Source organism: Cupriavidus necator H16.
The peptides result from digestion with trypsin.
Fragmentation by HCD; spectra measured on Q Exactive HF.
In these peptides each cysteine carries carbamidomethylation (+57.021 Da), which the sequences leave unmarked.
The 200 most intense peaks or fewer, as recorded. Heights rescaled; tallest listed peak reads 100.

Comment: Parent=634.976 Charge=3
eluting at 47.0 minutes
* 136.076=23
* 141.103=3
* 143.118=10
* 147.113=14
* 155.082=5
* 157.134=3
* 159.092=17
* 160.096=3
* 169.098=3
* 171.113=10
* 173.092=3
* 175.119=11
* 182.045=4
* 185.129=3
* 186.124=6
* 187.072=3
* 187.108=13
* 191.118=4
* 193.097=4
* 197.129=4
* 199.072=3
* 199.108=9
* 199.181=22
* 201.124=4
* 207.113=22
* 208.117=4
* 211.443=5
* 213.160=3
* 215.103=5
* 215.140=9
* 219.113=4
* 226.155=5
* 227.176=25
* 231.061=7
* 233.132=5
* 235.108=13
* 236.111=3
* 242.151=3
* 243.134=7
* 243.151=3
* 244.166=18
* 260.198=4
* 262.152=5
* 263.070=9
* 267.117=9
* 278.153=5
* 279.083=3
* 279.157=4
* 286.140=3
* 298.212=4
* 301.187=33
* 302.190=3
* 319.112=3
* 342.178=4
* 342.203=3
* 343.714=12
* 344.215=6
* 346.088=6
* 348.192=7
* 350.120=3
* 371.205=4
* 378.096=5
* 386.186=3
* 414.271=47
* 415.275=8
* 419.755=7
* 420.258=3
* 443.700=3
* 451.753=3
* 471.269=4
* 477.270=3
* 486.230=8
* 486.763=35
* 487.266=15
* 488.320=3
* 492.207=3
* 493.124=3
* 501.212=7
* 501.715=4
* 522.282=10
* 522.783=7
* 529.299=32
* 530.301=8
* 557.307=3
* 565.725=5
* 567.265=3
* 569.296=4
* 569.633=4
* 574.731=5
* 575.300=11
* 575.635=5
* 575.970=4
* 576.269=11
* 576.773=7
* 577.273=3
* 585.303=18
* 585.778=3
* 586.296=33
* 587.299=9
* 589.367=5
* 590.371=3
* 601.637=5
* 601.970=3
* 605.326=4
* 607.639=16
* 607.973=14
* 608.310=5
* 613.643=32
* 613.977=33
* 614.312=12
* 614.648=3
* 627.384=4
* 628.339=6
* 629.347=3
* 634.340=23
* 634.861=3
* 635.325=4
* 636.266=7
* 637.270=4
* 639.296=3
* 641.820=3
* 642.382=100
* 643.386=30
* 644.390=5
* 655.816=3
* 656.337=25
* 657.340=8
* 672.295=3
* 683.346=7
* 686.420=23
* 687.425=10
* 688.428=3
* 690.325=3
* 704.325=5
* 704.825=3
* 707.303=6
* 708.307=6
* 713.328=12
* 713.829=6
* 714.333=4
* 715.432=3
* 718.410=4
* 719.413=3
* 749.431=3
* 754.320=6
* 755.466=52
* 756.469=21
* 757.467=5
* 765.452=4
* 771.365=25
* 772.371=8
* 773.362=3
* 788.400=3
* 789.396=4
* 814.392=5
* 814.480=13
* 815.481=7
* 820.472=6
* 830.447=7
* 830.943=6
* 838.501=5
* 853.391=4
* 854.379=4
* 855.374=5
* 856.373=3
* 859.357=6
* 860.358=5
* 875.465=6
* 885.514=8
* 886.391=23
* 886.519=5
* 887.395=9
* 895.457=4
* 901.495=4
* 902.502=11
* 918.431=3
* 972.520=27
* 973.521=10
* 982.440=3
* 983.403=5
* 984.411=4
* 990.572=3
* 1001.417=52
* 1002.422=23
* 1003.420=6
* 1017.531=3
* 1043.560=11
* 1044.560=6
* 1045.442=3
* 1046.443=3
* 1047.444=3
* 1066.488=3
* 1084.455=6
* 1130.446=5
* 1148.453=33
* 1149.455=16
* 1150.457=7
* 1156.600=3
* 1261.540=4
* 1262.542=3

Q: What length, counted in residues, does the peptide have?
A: A total of 17 residues.

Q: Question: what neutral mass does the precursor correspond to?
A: (m/z − 1.00728) × 3 = 1901.906 Da.

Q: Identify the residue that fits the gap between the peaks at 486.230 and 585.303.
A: Gap: 99.073 | Match: valine (V) | Residue mass: 99.068

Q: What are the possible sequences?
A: DVRDVADDDM[Oxidation]ILDIGPK (prob. 0.99)

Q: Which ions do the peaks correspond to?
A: 642.38 y(6), 1001.42 b(9), 755.47 y(7), 414.27 y(4), 301.19 y(3), 613.98 precursor-CH4SO^3 13C, 1148.45 b(10), 529.30 y(5), 613.64 precursor-CH4SO^3, 643.39 y(6) 13C, 227.18 internal IL, 771.37 b(7), 656.34 b(6), 1002.42 b(9) 13C, 886.39 b(8), 199.18 internal IL-CO, 756.47 y(7) 13C, 585.30 b(5), 244.17 y(2), 1149.46 b(10) 13C, 147.11 y(1), 235.11 b(4)-NH3^2, 187.11 a(2), 614.31 precursor-CH4SO^3 13C2, 902.50 y(8), 143.12 internal VA-CO, 171.11 internal VA, 887.40 b(8) 13C, 263.07 internal DM[Oxidation], 772.37 b(7) 13C, 415.28 y(4) 13C, 486.23 b(4), 657.34 b(6) 13C, 530.30 y(5) 13C, 419.76 y(8)-CH4SO^2, 501.21 b(9)^2, 1150.46 b(10) 13C2, 231.06 internal DD, 1003.42 b(9) 13C2, 628.34 a(6), 346.09 internal DDD, 1084.46 b(10)-CH4SO, 574.73 b(10)^2, 226.16 y(2)-H2O, 983.40 b(9)-H2O, 215.10 b(2), 644.39 y(6) 13C2, 378.10 internal DDM[Oxidation], 565.73 b(10)-H2O^2, 155.08 internal GP, 1130.45 b(10)-H2O, 757.47 y(7) 13C2, 838.50 y(8)-CH4SO, 501.72 b(9)^2 13C, 371.21 b(3), 1261.54 b(11), 984.41 b(9)-H2O 13C, 302.19 y(3) 13C, 187.07 internal AD, 614.65 precursor-CH4SO^3 13C3, 386.19 b(7)^2, 557.31 a(5), 443.70 b(8)^2, 493.12 internal DDDM[Oxidation], 420.26 y(8)-CH4SO^2 13C, 492.21 b(9)-H2O^2, 451.75 y(8)^2, 342.20 internal ILD, 1262.54 b(11) 13C, 629.35 a(6) 13C, 286.14 internal DVA, 1017.53 y(9)

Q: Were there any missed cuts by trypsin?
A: 1, on the C-terminal side of R3.

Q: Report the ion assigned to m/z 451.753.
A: The annotation at m/z 451.753 is y(8)^2, which stands for the last 8 residues (MILDIGPK), charge 2+.

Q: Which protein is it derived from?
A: Phosphoglycerate kinase, plasmid (cbbKP, P50320), residues 298 to 314.